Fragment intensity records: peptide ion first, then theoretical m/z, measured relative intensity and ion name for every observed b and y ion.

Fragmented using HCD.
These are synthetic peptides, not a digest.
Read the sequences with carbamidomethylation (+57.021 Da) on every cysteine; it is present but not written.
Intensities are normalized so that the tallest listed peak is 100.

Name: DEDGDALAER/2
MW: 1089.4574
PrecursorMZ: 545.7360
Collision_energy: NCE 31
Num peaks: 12
175.119 13 y1
245.077 40 b2
304.162 7 y2
360.104 8 b3
375.199 33 y3
417.125 2 b4
488.283 26 y4
532.152 3 b5
559.320 45 y5
674.347 17 y6
731.368 53 y7
846.395 100 y8

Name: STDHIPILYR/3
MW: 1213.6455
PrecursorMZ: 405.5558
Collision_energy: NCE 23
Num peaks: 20
175.119 5 y1
189.087 5 b2
226.137 5 y3²⁺
277.632 4 b5²⁺
326.158 25 b6²⁺
331.205 45 y5²⁺
338.182 35 y2
382.701 3 b7²⁺
387.747 1 y6²⁺
439.243 1 b8²⁺
441.173 26 b4
451.266 100 y3
456.277 3 y7²⁺
513.790 22 y8²⁺
554.257 39 b5
564.350 20 y4
651.310 20 b6
661.403 43 y5
764.394 14 b7
774.487 3 y6

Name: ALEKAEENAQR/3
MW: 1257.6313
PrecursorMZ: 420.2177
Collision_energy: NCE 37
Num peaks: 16
175.119 46 y1
185.128 19 b2
303.178 25 y2
374.215 42 y3
442.266 6 b4
473.241 11 y8²⁺
488.258 46 y4
513.303 4 b5
537.762 1 y9²⁺
617.300 37 y5
642.346 4 b6
746.343 44 y6
771.388 2 b7
817.380 100 y7
945.475 9 y8
1074.517 1 y9

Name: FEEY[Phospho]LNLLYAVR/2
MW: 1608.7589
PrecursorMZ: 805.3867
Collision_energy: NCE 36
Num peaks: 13
175.119 58 y1
274.187 20 y2
277.118 78 b2
345.224 62 y3
406.161 29 b3
508.288 87 y4
621.372 85 y5
649.191 22 b4
734.456 55 y6
848.499 100 y7
961.583 67 y8
1204.613 30 y9
1333.655 15 y10

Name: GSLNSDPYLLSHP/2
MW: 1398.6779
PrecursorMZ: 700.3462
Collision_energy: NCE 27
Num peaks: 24
116.071 8 y1
145.061 3 b2
253.130 11 y2
258.145 5 b3
340.162 16 y3
372.188 13 b4
413.727 7 y7²⁺
453.246 24 y4
459.220 8 b5
566.330 11 y5
571.777 4 y10²⁺
574.247 13 b6
628.320 7 y11²⁺
642.815 2 b12²⁺
671.836 1 y12²⁺
729.393 6 y6
826.446 100 y7
834.363 2 b8
941.473 32 y8
947.447 5 b9
1028.505 37 y9
1060.531 2 b10
1142.548 35 y10
1284.622 2 b12

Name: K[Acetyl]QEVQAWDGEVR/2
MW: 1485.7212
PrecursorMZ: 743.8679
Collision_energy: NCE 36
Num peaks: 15
175.119 26 y1
274.187 50 y2
299.171 68 b2
403.230 1 y3
428.214 55 b3
460.251 100 y4
527.282 6 b4
575.278 23 y5
655.341 1 b5
761.358 35 y6
832.395 57 y7
960.453 60 y8
1059.522 52 y9
1188.564 80 y10
1316.623 11 y11

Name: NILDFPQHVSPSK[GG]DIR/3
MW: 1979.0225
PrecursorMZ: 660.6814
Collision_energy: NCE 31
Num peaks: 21
175.119 17 y1
228.134 59 b2
288.203 71 y2
341.218 10 b3
403.230 6 y3
415.230 4 y6²⁺
456.245 4 b4
576.810 24 y9²⁺
640.839 3 y10²⁺
689.365 65 y11²⁺
732.400 5 y5
762.900 49 y12²⁺
820.413 21 y13²⁺
828.425 4 b7
829.453 41 y6
876.955 63 y14²⁺
916.485 100 y7
933.497 3 y15²⁺
1015.553 39 y8
1152.612 34 y9
1280.671 5 y10

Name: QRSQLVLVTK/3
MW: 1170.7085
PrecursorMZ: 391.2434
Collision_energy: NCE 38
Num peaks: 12
147.113 80 y1
186.603 5 b3²⁺
248.160 100 y2
250.632 6 b4²⁺
285.167 11 b2
347.229 25 y3
372.199 40 b3
460.313 30 y4
500.258 84 b4
559.381 7 y5
613.342 33 b5
712.410 5 b6

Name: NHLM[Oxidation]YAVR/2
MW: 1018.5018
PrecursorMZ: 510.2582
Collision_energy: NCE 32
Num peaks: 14
175.119 21 y1
252.109 100 b2
274.187 4 y2
345.224 7 y3
365.193 25 b3
384.707 1 y6²⁺
453.237 43 y7²⁺
508.288 22 y4
512.229 5 b4
655.323 36 y5
675.292 2 b5
746.329 3 b6
768.407 54 y6
845.397 1 b7